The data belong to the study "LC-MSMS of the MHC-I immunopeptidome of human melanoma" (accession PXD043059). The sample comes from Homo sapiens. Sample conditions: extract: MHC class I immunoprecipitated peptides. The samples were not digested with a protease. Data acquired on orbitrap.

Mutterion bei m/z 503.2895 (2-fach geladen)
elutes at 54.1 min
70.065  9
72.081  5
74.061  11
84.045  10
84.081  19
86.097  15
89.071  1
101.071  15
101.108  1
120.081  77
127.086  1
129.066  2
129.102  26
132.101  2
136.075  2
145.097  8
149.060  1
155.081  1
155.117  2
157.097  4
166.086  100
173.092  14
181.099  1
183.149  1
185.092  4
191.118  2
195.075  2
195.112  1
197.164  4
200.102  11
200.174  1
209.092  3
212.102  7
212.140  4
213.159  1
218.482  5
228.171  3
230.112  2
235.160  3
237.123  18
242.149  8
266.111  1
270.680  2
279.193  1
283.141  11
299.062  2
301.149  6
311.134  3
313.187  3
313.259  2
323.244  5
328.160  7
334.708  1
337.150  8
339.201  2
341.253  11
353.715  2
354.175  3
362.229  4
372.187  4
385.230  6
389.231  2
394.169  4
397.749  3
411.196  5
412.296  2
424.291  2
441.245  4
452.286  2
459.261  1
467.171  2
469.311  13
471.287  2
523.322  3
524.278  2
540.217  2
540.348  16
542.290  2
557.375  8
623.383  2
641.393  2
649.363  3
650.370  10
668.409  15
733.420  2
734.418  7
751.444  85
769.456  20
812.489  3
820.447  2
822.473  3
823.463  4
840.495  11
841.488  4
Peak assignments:
V immonium 72.081
T immonium 74.061
Q-NH3 immonium 84.045
K-NH3 immonium 84.081
L/I immonium 86.097
Q immonium 101.071
a1+ 101.108
F immonium 120.081
int. TA-CO 145.097
int. TA-H2O 155.081
y1+ 166.086
int. TA 173.092
int. QA 200.102
a2+ 200.174
int. QT-H2O 212.102
int. VI 213.159
b2+ 228.171
int. QT 230.112
b4++ 235.160
y2+ 237.123
int. IQ 242.149
b5++ 270.680
int. AQT-H2O 283.141
int. AQT 301.149
int. IQA 313.187
a3+ 313.259
b3-H2O+ 323.244
int. QAQ 328.160
b6++ 334.708
b3+ 341.253
int. AQTA 372.187
b7++ 385.230
int. IQAQ 441.245
b4-NH3+ 452.286
b4+ 469.311
b5-NH3+ 523.322
b5+ 540.348
b6+ 668.409
b7-H2O+ 751.444
b7+ 769.456
b8-H2O+ 822.473
b8-NH3+ 823.463
b8+ 840.495
First choice: KVIQAQTAF - 99%
Mods: none | Chemical formula: C46H76N12O13 | Monoisotopic mass: 1004.5655 Da | Matched intensity: 76% | Bonds covered: 7 of 8 | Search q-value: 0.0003 | Organism: Homo sapiens | Observed mass: 1004.564 Da